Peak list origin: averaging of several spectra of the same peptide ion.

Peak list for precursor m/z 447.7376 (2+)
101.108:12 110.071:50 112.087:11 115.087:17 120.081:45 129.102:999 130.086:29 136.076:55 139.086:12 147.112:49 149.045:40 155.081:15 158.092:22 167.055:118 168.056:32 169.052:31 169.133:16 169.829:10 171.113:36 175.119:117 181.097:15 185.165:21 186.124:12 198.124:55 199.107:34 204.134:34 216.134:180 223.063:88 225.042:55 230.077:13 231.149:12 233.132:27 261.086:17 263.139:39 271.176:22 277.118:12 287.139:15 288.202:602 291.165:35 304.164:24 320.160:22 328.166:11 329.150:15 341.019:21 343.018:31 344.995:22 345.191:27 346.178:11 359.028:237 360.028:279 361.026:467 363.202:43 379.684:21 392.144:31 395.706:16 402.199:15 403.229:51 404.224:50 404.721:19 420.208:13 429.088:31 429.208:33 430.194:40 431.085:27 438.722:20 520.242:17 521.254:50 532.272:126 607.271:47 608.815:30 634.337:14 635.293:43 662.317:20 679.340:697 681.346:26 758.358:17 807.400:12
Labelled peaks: 175.119 [y1], 288.202 [y2], 403.229 [y3], 532.272 [y4], 679.340 [y5], 404.224 [y6++], 216.134 [b2], 363.202 [b3], 607.271 [b5], 158.092 [y1-NH3], 271.176 [y2-NH3], 662.317 [y5-NH3], 395.706 [y6-NH3++], 198.124 [b2-H2O], 199.107 [b2-NH3], 345.191 [b3-H2O], 346.178 [b3-NH3], 392.144 [int. FED], 520.242 [int. KFED], 101.108 [imm K], 112.087 [imm R-NH3], 120.081 [imm F], 404.721 [y6++ 13C]
Sequences that fit:
1. SKFEDIR (0.99)
Theoretical neutral mass: 893.4607 Da
Bond coverage: 6 of 6
Residues whose order the peaks leave open: none

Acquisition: The analysed material came from Escherichia coli. How were the ions fragmented? By HCD.